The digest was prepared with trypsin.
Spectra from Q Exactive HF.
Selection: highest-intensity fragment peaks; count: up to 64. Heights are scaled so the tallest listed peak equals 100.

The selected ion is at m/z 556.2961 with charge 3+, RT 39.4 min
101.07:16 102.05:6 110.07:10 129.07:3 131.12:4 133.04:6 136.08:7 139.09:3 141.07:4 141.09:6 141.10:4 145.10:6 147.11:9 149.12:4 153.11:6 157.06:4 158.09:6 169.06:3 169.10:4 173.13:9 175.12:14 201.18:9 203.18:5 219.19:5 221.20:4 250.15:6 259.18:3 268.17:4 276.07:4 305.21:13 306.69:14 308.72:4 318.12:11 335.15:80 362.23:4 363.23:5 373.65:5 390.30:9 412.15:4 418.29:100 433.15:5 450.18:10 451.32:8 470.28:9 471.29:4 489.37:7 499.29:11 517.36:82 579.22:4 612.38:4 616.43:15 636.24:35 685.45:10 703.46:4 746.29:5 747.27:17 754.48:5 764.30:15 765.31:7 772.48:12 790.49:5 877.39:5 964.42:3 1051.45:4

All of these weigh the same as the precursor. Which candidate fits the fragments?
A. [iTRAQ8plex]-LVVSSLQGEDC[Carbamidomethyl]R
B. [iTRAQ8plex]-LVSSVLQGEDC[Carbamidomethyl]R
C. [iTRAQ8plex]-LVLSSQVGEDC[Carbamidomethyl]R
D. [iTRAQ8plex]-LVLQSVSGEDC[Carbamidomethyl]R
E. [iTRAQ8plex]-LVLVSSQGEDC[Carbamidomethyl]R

A fits best. Count the b and y ions that match: 14 for A, 10 for B, 7 for C, 7 for D and 8 for E.

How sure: 99%
Matched peaks: 101.07 [imm. Q], 102.05 [imm. E], 133.04 [imm. C(cam)], 158.09 [y1-NH3], 175.12 [y1], 276.07 [internal-DC[Carbamidomethyl]], 318.12 [y2-NH3], 335.15 [y2], 373.65 [y6-H2O^2], 390.30 [a1], 418.29 [b1], 433.15 [y3-NH3], 450.18 [y3], 489.37 [a2], 517.36 [b2], 579.22 [y4], 616.43 [b3], 636.24 [y5], 685.45 [b4-H2O], 703.46 [b4], 746.29 [y6-H2O], 747.27 [y6-NH3], 764.30 [y6], 772.48 [b5-H2O], 790.49 [b5], 877.39 [y7], 964.42 [y8], 1051.45 [y9]